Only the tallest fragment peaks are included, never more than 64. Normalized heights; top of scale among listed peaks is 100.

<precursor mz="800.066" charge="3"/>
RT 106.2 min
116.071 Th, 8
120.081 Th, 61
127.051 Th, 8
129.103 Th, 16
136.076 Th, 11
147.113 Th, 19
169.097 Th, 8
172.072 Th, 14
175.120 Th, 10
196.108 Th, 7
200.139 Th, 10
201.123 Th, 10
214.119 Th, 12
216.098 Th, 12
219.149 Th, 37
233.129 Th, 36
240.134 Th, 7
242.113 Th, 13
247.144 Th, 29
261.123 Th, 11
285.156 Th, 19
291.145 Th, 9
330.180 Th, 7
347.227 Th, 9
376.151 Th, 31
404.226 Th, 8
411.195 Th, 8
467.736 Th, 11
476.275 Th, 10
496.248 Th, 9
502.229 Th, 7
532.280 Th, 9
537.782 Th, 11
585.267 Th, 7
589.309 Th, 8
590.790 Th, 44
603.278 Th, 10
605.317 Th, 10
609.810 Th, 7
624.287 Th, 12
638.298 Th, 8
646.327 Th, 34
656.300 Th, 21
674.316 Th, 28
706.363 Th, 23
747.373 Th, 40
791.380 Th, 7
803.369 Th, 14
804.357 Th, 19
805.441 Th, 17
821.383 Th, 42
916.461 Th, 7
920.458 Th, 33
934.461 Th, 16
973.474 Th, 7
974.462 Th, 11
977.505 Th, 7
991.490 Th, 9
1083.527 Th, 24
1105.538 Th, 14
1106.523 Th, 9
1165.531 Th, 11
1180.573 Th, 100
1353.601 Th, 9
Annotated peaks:
y1 +K 147.113
y3 +SI 347.227
y4 +E 476.275
y5 +E 605.317
y6 +T 706.363
y7 +V 805.441
y8 +D 920.458
y9 +Y 1083.527
y10 +P 1180.573
y10^2 590.790
b2 +(+57.02)-SP 242.113
b4 +PY 502.229
b5 +T 603.278
b6 +A 674.316
b7 +F 821.383
b8 +L 934.461
b9 +G 991.490
b10 +N 1105.538
y1-H2O 129.103
b5-H2O 585.267
b6-H2O 656.300
b7-H2O 803.369
b8-H2O 916.461
b9-H2O 973.474
a2 214.119
GN internal 172.072
VT internal 201.123
PY-CO internal 233.129
PY internal 261.123
LGN internal 285.156
PYD internal 376.151
immonium F 120.081
immonium Y 136.076
Peptide matches:
* (+57.02)-SPPYTAFLGNLPYDVTEESIK, possible
Measured neutral mass: 2397.176 Da

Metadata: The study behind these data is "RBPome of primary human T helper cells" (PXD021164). Species of origin: Homo sapiens. Experimental condition: material: CD4+ T helper cells (TH0 culture); treatment: UV crosslinking; extract: oligo-dT RNA interactome capture eluate, RNase treated. Proteolysis was carried out with trypsin. Acquired on Q Exactive HF with HCD.